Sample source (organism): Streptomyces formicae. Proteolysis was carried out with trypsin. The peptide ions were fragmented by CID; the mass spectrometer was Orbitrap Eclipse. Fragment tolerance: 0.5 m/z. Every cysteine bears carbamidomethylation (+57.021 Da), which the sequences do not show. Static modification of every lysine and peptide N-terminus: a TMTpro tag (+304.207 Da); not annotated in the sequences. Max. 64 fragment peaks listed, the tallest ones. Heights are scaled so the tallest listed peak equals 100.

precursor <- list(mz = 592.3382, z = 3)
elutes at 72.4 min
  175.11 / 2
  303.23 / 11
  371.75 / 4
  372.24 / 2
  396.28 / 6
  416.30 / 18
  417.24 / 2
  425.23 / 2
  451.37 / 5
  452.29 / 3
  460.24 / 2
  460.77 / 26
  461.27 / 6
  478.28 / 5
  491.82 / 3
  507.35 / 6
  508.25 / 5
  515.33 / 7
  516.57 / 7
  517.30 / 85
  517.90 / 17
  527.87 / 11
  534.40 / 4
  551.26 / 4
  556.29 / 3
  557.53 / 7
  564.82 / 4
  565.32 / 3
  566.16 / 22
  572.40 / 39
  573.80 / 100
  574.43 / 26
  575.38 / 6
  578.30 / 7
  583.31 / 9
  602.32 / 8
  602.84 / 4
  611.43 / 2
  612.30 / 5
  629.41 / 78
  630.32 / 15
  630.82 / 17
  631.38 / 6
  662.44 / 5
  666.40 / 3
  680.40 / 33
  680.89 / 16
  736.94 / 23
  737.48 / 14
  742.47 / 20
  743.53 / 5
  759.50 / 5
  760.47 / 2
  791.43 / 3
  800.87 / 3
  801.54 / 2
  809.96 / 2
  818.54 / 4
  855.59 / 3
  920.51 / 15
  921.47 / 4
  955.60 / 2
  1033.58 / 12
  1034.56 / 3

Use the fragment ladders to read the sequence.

The precursor has m/z 592.3382 and charge 3+, which gives a neutral mass of 1773.993 Da.

y ladder from the C-terminus, baseline water + proton = 19.018:
y1 175.11: +156.09 = R
y2 303.23: +128.12 = Q
y3 416.30: +113.07 = L/I
y4 515.33: +99.03 = V
y5 572.40: +57.07 = G
y6 629.41: +57.01 = G
y7 742.47: +113.06 = L/I
y8 855.59: +113.12 = L/I
From the end of the y ladder to the whole peptide (MH+): 919.41 = an open gap

Reading the b ions from the N-terminus, with a proton (1.007) as the start:
b2 534.40: +533.39 = perhaps D + N, or Q + T, after taking off the terminal +304.21 (order unknown)
b3 662.44: +128.04 = Q
b4 791.43: +128.99 = E
b5 920.51: +129.08 = E
b6 1033.58: +113.07 = L/I

That gives {533.39}QEELLGGVLQR; these steps do not settle the rest. Read L as L or I.

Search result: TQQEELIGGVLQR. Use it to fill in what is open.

(+304.21)-TQ weighs 533.313, for the gap of 533.39.
The whole peptide comes to 1773.991 Da, against 1773.993 measured.

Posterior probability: 0.99
Peak assignments: 573.80 [b7++], 517.30 [b6++], 629.41 [y6], 572.40 [y5], 680.40 [b10++], 460.77 [b5++], 736.94 [b11++], 742.47 [y7], 416.30 [y3], 630.82 [b9++], 920.51 [b5], 630.32 [y6 13C], 1033.58 [b6], 303.23 [y2], 602.32 [b8++], 557.53 [y10++], 515.33 [y4], 743.53 [y7 13C], 662.44 [b3], 564.82 [b7-H2O++], 371.75 [y7++], 534.40 [b2], 921.47 [b5 13C], 855.59 [y8], 1034.56 [b6 13C], 791.43 [b4], 417.24 [y3 13C], 175.11 [y1]